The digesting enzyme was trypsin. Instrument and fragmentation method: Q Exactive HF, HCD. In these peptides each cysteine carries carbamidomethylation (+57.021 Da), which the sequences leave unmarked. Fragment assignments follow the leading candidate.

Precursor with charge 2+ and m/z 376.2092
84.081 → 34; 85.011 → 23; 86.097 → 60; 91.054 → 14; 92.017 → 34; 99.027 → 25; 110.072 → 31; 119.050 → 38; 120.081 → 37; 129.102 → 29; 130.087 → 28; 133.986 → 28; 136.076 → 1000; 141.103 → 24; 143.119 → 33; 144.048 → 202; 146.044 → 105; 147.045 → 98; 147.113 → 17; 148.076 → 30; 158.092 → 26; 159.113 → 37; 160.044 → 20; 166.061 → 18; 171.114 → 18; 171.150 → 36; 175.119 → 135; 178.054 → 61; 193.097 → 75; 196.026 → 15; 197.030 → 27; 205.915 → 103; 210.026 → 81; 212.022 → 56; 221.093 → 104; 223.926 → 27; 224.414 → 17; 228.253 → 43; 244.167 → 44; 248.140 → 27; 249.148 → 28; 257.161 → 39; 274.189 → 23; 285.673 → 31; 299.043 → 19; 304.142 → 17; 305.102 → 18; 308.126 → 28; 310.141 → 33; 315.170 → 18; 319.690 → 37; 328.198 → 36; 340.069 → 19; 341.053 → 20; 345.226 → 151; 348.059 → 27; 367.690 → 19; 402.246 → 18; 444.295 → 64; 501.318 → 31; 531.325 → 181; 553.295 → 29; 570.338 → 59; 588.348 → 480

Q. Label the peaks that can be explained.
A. 136.076 imm Y, 588.348 y6, 531.325 y5, 345.226 y3, 175.119 y1, 221.093 b2, 193.097 a2, 444.295 y4, 570.338 y6-H2O, 257.161 y2-NH3, 328.198 y3-NH3, 143.119 internal VA-CO, 285.673 y6-H2O²⁺, 308.126 b3, 158.092 y1-NH3, 274.189 y2, 315.170 internal GSVA, 171.114 internal VA

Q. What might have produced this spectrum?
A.
* YGSVAVR, 99%

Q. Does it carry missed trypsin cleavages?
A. No site was missed.

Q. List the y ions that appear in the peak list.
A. y1, y2, y3, y4, y5 and y6.

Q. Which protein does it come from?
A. Lipid storage droplets surface-binding protein 2-like (LOC112454717, A0A6J1PQN8, Temnothorax curvispinosus), residues 199 to 205 (other genes whose proteins hold it: 1).